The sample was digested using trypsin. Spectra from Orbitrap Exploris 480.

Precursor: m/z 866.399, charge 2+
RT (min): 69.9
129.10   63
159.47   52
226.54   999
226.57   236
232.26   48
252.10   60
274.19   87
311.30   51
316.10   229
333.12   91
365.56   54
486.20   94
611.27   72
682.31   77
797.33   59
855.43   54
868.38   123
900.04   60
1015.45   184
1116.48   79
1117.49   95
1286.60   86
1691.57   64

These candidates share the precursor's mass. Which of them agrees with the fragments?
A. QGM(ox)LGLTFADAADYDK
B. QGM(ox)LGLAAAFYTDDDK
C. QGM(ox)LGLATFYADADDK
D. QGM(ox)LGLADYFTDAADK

Candidate A, QGM(ox)LGLTFADAADYDK. Counting the matched b and y ions gives 8 for A, 3 for B, 4 for C and 3 for D.

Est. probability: 0.99
Annotation:
129.10	y1-H2O
316.10	b3-NH3
333.12	b3
486.20	b5-NH3
611.27	y5
682.31	y6
797.33	y7
868.38	y8
1015.45	y9
1116.48	y10
1117.49	y10 M+1
1286.60	y12